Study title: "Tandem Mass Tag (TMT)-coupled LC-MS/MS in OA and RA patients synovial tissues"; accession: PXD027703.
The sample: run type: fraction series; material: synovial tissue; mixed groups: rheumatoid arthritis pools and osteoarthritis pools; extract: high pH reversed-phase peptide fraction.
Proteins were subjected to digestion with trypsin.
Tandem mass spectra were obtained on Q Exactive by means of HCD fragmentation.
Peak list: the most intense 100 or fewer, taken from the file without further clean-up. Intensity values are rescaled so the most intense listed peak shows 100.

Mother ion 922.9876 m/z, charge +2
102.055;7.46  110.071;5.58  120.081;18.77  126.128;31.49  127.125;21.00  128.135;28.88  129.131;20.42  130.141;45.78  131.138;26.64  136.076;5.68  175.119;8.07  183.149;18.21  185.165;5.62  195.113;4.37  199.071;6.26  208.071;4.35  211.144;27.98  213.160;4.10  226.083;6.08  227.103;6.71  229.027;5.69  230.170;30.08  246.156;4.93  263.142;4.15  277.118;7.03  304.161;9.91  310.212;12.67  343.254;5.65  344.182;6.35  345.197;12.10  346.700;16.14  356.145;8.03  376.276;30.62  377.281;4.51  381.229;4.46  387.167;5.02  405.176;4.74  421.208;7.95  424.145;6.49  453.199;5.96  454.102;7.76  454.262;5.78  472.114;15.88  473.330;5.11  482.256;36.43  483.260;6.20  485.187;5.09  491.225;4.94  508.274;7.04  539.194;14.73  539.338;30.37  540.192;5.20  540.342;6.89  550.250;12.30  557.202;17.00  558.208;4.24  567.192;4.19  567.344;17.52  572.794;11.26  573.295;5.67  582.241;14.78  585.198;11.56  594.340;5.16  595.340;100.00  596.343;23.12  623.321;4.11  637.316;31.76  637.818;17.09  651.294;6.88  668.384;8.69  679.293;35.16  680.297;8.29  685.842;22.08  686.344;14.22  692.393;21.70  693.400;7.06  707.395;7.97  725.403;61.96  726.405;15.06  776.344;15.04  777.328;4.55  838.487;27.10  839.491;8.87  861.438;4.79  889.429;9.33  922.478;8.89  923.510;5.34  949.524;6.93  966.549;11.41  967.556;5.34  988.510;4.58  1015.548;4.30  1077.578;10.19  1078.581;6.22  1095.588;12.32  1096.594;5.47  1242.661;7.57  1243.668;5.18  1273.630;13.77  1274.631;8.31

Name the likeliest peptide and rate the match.
(tmt)-DHLPPPEEEPLVLM
Estimated confidence: almost certain

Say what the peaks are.
102.055 -> imm(E); 110.071 -> imm(H); 126.128 -> reporter ion; 127.125 -> reporter ion; 128.135 -> reporter ion; 129.131 -> reporter ion; 130.141 -> reporter ion; 131.138 -> reporter ion; 230.170 -> whole tag; 263.142 -> y2; 310.212 -> internal PLV; 345.197 -> b1; 356.145 -> internal PEE; 421.208 -> internal PPPE; 453.199 -> internal PPEE; 454.262 -> a2; 482.256 -> b2; 483.260 -> b2 isotope; 485.187 -> internal PEEE; 508.274 -> b7++; 550.250 -> internal PPPEE; 567.344 -> a3; 572.794 -> b8++; 573.295 -> b8++ isotope; 582.241 -> internal PPEEE; 595.340 -> b3; 596.343 -> b3 isotope; 637.316 -> b9++; 637.818 -> b9++ isotope; 679.293 -> internal PPPEEE; 680.297 -> internal PPPEEE isotope; 685.842 -> b10++; 686.344 -> b10++ isotope; 692.393 -> b4; 693.400 -> b4 isotope; 1015.548 -> b7; 1273.630 -> b9; 1274.631 -> b9 isotope

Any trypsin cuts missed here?
Zero.